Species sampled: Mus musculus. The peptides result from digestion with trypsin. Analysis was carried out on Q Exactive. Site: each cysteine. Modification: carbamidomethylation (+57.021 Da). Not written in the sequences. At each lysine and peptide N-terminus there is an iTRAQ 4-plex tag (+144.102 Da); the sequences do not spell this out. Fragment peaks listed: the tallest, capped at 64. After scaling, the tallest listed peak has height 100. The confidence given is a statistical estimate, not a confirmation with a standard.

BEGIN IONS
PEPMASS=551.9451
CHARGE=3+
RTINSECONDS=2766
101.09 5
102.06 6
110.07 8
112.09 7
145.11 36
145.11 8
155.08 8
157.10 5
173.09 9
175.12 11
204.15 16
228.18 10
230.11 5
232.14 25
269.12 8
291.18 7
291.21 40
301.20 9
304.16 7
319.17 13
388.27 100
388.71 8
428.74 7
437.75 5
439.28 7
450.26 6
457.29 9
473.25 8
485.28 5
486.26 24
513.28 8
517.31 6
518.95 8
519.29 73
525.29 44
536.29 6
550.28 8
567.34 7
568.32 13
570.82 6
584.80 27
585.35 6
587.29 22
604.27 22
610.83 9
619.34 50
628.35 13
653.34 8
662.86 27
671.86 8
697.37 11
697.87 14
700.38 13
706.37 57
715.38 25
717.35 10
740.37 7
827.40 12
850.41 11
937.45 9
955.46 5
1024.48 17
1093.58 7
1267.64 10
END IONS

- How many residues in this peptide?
  Residue count: 12.

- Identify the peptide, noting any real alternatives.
  SSPGNLRDQS[Phospho]PK (near certain, 99%)

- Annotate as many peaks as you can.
  112.09: imm R-NH3 | 145.11: intact tag | 155.08: PG internal | 204.15: a1 | 232.14: b1 | 269.12: PGN internal | 291.18: a2 | 291.21: y1 | 319.17: b2 | 388.27: y2 | 428.74: b7^2+ | 457.29: y3-H3PO4 | 473.25: b4 | 485.28: y7-H3PO4^2+ | 486.26: b8^2+ | 519.29: prec-H3PO4^3+ | 550.28: b9^2+ | 570.82: y9-H3PO4^2+ | 584.80: b10-H3PO4^2+ | 585.35: y4-H3PO4 | 587.29: b5 | 619.34: y10-H3PO4^2+ | 653.34: PGNLRD internal | 662.86: y11-H3PO4^2+ | 700.38: b6